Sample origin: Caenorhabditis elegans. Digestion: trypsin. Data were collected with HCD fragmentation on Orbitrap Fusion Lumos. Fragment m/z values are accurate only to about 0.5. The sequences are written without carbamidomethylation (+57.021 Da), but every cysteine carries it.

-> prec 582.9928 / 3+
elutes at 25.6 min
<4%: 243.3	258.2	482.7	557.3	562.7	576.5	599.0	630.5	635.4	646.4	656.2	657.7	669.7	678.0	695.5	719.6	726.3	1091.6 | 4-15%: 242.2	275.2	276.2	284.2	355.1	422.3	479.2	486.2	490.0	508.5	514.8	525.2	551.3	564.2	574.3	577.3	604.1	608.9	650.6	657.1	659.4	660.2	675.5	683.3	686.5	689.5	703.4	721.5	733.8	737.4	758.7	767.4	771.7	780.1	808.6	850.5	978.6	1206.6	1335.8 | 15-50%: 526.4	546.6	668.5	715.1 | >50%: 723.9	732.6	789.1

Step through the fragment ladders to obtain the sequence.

With m/z 582.9928 and charge 3+, the precursor has a neutral mass of 1745.957 Da.

y series from the C-terminal end, starting value H2O + H+ (19.018):
y2 275.2: +256.2 = maybe K/Q + K/Q
y3 422.3: +147.1 = F
y4 551.3: +129.0 = E
y5 650.6: +99.3 = V
y6 721.5: +70.9 = A
y7 850.5: +129.0 = E
y8 978.6: +128.1 = K/Q
y9 1091.6: +113.0 = L/I
y10 1206.6: +115.0 = D
y11 1335.8: +129.2 = E
What is left from the last y ion to MH+: 411.2 = a stretch of undetermined residues

b ladder from the N-terminus, baseline proton = 1.007:
b? 284.2: +283.2 = a gap that could be P + W
b? 656.2: +372.0 = maybe W + W

The complement of y 1335.8 lies 128.0 from b 284.2: K/Q

Combined: [283.2 Da](K/Q)EDL(K/Q)EAVEF[256.2 Da]. These steps give only the mass of each gap. Read L as L or I.

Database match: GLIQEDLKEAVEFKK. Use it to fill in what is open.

283.2 Da is GLI, whose residues add up to 283.190.
256.2 Da is KK, whose residues add up to 256.190.
Whole peptide: calculated 1745.956 Da, measured 1745.957.

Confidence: 0.99
Fragment annotation: {"258.2": "y2-NH3", "275.2": "y2", "276.2": "y4++", "284.2": "b3", "422.3": "y3", "490.0": "y8++", "526.4": "y13+++", "546.6": "y9++", "551.3": "y4", "599.0": "b11++", "604.1": "y10++", "650.6": "y5", "656.2": "b6", "659.4": "y11-H2O++", "668.5": "y11++", "703.4": "y6-H2O", "721.5": "y6", "732.6": "y12++", "789.1": "y13++", "850.5": "y7", "978.6": "y8", "1091.6": "y9", "1206.6": "y10", "1335.8": "y11"}